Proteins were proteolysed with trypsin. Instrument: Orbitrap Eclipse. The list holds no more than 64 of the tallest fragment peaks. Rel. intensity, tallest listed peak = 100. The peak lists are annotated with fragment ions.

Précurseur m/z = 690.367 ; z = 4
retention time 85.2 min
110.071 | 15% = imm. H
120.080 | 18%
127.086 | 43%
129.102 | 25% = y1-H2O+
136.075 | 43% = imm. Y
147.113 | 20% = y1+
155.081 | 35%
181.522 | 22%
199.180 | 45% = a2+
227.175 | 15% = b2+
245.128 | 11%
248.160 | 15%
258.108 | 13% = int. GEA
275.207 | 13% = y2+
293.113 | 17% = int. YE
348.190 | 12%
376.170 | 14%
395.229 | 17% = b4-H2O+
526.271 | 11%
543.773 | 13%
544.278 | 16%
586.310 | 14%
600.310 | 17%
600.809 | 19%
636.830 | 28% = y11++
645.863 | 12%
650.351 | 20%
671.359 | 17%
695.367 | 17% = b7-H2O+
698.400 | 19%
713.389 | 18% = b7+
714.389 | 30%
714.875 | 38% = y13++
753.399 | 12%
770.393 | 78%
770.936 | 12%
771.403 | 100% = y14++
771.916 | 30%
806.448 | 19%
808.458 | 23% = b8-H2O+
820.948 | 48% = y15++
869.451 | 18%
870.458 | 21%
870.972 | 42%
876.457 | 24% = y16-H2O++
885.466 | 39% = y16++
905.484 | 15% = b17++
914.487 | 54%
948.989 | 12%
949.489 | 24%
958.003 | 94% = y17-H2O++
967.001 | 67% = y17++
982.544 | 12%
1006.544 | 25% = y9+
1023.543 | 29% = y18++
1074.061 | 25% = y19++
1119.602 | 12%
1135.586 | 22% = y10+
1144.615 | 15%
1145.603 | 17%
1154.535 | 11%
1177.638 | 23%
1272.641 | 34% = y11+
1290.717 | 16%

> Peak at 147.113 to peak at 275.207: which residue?
Subtraction gives 128.094, which matches the residue mass of lysine (K) (128.095).

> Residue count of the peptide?
25 amino acid residues.

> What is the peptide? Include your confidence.
LLGEAQTLYEVLGVHEGTTTEEIKK
Confidence: secure, 99%
Looks chimeric with: GPSSEALHIGHLVPFMFTK, charge 3, m/z 690.03; its peaks: b2+ 155.081, y2+ 248.160, y4+ 526.271, y6+ 770.393, y8+ 982.544, y9+ 1119.602